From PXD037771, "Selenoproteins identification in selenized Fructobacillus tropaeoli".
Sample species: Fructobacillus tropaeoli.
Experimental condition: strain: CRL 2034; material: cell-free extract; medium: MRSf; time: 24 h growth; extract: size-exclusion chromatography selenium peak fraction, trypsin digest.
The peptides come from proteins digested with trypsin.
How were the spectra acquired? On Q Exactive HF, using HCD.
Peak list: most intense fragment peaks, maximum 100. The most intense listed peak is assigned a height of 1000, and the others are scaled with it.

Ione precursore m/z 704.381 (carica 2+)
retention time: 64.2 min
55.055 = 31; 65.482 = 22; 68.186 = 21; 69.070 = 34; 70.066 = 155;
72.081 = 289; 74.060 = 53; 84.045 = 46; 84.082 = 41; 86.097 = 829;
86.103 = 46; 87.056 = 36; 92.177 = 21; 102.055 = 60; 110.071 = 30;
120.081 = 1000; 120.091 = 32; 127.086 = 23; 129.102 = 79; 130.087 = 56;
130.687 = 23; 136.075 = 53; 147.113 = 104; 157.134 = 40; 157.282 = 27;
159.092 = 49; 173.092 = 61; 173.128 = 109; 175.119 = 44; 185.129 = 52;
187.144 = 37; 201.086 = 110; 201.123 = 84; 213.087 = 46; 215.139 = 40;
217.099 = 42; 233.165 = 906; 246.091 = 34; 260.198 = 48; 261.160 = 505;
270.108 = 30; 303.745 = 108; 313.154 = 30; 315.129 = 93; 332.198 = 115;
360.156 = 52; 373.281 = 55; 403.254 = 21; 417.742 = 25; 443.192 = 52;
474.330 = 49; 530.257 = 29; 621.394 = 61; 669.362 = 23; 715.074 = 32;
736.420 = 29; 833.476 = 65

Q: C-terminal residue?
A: Lysine, K.

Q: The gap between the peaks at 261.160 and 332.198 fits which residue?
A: The gap is 71.038, which matches alanine (A), residue mass 71.037.

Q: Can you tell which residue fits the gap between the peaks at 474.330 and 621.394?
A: Difference 147.064, in line with phenylalanine (F) (residue mass 147.068).

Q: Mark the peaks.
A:
  147.11 y1 +K
  260.20 y2 +L
  373.28 y3 +L
  474.33 y4 +T
  621.39 y5 +F
  736.42 y6 +D
  833.48 y7 +P
  261.16 b2 +FL
  332.20 b3 +A
  129.10 y1-H2O
  130.09 y1-NH3
  233.17 a2
  157.13 internal-LA-CO
  173.09 internal-AE-CO
  185.13 internal-LA
  187.14 internal-TL-CO
  201.09 internal-AE
  213.09 internal-PD
  215.14 internal-TL
  315.13 internal-AEN
  360.16 internal-PDF
  70.07 immonium P
  74.06 immonium T
  84.05 immonium E-H2O
  84.08 immonium K-NH3
  86.10 immonium L/I
  87.06 immonium N
  102.06 immonium E
  120.08 immonium F

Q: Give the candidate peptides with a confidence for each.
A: FLAENPDFTLLK
Chance of being right: 99%

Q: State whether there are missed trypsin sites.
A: None present.